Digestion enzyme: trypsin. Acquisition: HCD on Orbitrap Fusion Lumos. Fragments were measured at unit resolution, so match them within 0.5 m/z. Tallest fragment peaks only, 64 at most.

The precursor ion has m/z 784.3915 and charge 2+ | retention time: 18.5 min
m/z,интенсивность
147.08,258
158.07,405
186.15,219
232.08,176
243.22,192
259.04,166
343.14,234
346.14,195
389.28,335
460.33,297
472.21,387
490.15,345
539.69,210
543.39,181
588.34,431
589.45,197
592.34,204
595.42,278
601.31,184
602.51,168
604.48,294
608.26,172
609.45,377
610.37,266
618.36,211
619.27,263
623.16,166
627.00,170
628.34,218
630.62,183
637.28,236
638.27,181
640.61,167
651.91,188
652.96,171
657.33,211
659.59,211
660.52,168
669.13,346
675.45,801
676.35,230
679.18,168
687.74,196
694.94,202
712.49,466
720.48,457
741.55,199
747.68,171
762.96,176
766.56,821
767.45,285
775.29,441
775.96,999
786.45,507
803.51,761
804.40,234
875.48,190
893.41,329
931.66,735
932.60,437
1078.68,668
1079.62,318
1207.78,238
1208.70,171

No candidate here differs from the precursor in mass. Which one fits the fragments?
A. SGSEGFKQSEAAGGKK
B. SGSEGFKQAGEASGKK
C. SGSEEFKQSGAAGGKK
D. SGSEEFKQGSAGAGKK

C = SGSEEFKQSGAAGGKK. Matched b and y ions by option: 12 for A, 14 for B, 18 for C and 16 for D.

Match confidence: 0.99
Assignments: 147.08 y1, 389.28 y4, 460.33 y5, 588.34 y7, 675.45 y8, 803.51 y9, 931.66 y10, 1078.68 y11, 1207.78 y12, 604.48 y12^2+, 669.13 y13^2+, 712.49 y14^2+, 232.08 b3, 490.15 b5, 637.28 b6, 893.41 b8, 343.14 b4-H2O, 472.21 b5-H2O, 619.27 b6-H2O, 875.48 b8-H2O, 775.29 precursor-H2O^2+, 589.45 y7 iso1, 676.35 y8 iso1, 804.40 y9 iso1, 932.60 y10 iso1, 1079.62 y11 iso1, 1208.70 y12 iso1